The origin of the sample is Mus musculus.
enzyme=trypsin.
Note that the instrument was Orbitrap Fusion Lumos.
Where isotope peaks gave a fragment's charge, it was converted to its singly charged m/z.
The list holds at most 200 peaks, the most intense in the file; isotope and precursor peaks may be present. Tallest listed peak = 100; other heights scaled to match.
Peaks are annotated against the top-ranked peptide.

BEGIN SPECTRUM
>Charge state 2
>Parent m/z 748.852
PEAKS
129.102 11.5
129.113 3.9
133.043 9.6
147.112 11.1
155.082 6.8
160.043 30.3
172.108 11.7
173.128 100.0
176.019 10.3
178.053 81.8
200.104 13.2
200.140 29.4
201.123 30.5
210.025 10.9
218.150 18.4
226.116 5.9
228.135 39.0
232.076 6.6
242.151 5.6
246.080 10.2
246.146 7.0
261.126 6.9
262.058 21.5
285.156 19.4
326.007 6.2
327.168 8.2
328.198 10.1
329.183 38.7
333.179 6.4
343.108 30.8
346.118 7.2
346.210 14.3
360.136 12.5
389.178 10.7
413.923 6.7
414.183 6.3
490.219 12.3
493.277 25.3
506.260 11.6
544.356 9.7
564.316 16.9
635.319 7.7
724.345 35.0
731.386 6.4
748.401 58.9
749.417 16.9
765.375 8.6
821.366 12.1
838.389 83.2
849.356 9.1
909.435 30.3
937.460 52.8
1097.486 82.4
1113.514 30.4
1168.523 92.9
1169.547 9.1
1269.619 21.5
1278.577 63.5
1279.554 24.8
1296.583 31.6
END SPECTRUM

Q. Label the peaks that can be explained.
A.
173.13 a2
1168.52 y10
838.39 y7
1097.49 y9
937.46 y8
228.14 internal VQ
329.18 b3
724.35 y6
1296.58 y11
201.12 b2
200.14 y2-H2O
493.28 y4
1279.55 b11
218.15 y2
564.32 y5
346.21 y3
200.10 internal QA
360.14 internal QAC[Carbamidomethyl]
821.37 y7-NH3
172.11 internal QA-CO
129.10 y1-H2O
147.11 y1
328.20 y3-H2O
133.04 immonium C(cam)
346.12 internal NC[Carbamidomethyl]A
232.08 internal AC[Carbamidomethyl]

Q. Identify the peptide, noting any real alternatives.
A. TVQAC[Carbamidomethyl]VNC[Carbamidomethyl]AFQAK
Estimated confidence: 99%
Not ruled out: none close

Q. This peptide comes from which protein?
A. Scm polycomb group protein like 2 (Scml2, B1AVB3), residues 775 to 787.

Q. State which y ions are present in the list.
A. y1, y2, y3, y4, y5, y6, y7, y8, y9, y10 and y11.

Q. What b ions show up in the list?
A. b2, b3 and b11.

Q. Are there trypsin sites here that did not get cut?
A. No site was missed.